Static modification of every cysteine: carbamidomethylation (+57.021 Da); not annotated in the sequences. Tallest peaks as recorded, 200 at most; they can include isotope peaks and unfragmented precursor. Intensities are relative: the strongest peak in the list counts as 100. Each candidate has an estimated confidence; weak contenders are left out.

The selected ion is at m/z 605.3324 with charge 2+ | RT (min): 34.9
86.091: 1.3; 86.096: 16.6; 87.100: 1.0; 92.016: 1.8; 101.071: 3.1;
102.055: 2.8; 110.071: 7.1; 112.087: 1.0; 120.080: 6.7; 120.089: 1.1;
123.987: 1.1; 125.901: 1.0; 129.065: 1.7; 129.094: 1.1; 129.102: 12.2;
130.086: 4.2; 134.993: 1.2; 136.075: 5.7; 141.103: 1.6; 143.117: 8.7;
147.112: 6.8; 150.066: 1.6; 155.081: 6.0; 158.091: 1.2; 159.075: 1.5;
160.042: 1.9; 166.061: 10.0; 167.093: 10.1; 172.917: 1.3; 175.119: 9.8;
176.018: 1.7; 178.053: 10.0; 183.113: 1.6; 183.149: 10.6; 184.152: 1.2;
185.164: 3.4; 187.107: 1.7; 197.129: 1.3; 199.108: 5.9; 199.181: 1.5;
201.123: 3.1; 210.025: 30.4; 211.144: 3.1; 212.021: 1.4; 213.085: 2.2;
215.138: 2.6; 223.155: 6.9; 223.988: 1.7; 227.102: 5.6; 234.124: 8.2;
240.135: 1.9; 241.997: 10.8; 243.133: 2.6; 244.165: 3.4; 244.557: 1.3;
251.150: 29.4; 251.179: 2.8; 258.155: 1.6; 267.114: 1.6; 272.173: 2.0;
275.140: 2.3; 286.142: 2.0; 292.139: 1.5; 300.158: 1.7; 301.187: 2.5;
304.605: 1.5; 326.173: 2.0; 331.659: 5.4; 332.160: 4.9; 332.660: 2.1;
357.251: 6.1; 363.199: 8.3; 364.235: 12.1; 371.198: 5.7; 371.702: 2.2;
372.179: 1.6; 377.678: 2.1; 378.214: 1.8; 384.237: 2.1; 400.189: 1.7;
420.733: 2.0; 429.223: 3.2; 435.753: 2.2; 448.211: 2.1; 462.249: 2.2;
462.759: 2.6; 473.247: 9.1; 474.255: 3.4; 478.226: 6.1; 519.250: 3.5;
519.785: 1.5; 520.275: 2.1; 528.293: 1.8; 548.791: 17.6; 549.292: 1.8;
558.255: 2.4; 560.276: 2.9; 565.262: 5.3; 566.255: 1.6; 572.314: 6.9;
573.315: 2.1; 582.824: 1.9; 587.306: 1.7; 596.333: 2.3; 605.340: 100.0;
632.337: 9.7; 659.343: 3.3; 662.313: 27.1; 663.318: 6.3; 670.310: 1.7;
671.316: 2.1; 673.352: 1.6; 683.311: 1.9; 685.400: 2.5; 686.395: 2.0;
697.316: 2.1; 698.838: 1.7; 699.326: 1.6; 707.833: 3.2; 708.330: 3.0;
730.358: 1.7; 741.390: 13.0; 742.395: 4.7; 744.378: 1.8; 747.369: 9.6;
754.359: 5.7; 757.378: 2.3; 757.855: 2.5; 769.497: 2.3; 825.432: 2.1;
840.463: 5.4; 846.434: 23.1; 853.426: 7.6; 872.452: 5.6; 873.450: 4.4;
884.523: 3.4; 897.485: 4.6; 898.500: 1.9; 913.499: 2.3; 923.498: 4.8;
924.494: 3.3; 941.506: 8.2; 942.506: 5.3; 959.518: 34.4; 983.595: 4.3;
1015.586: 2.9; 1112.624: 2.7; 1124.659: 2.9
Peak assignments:
175.119,y1 +R
448.211,y4 +GSE
519.250,y5 +A
632.337,y6 +L
747.369,y7 +D
846.434,y8 +V
959.518,y9 +L
548.791,y10^2+ +H
251.150,b2 +IH
364.235,b3 +L
158.091,y1-NH3
941.506,y9-H2O
223.155,a2
596.333,precursor-H2O^2+
300.158,internal DLA
86.096,imm(L/I)
102.055,imm(E)
110.071,imm(H)
112.087,imm(R-NH3)
87.100,imm(L/I) isotope
549.292,y10^2+ isotope
942.506,y9-H2O isotope
Match: IHLVDLAGSER, strong, 95% / LHLVDLAGSER, very weak, 5%
The sequence fits with Ile and with Leu.
Chemical formula: C52H88N16O17
Theoretical neutral mass: 1208.6513 Da
Mass error: -0.9 ppm
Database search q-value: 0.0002

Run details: This sample is of Mus musculus origin. Experimental condition: material: keratinocytes; genotype: Cre-inducible TurboID-MAP3K1 transgenic. The enzyme used for digestion was trypsin. The instrument in this experiment was Orbitrap Eclipse; ions were fragmented by HCD.